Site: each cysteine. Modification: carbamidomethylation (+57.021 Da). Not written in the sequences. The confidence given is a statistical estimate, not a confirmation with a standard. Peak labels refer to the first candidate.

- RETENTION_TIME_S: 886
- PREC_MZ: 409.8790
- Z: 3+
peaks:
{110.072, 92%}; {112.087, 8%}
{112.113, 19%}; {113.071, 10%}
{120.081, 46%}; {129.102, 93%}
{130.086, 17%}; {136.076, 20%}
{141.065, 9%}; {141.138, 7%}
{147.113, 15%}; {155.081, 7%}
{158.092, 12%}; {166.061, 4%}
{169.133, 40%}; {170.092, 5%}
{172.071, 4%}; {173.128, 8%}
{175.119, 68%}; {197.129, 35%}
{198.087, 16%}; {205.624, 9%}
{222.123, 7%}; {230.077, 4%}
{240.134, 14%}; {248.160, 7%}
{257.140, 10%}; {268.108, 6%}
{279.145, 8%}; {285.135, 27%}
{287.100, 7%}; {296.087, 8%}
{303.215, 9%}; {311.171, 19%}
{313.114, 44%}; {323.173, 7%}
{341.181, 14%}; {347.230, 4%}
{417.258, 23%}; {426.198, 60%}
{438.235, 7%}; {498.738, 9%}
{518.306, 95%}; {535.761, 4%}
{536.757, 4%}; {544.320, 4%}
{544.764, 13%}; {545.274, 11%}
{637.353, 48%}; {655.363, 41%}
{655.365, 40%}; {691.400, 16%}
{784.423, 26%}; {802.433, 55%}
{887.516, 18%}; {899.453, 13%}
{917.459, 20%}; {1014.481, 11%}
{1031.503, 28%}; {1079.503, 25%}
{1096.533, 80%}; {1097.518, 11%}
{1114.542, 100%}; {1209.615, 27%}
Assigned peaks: y1 +R (175.119); y2 +K (303.215); y3 +N (417.258); y4 +T (518.306); y5 +H (655.363); y6 +F (802.433); y7 +D (917.459); y8 +N (1031.503); y9++ +G (544.764); b2 +(+26)-LG (197.129); b3 +N (311.171); b4 +D (426.198); y1-NH3 (158.092); y5-H2O (637.353); y6-H2O (784.423); y7-H2O (899.453); y8-NH3 (1014.481); y9-H2O++ (535.761); a1 (112.113); a2 (169.133); int. GN (172.071); int. ND (230.077); int. FH-CO (257.140); int. FH (285.135); int. GND (287.100); H immonium (110.072); R-NH3 immonium (112.087); F immonium (120.081)
First choice: (+26)-LGNDFHTNKR
Reliability: 0.90
Mods: an acetaldehyde adduct on the N-terminus
Calculated monoisotopic mass: 1226.6156 Da
Intensity explained: 55%
Cleavages seen: 9 of 9
Precursor neutral mass: 1226.615 Da

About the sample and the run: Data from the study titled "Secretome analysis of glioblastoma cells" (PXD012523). The sample is from Homo sapiens. Recorded for this sample: strain: LN308 glioblastoma cell line; material: conditioned medium (secretome); medium: serum-free DMEM; extract: ethanol-precipitated proteins, tryptic digest. Protease for the digest: trypsin. Measured on Q Exactive.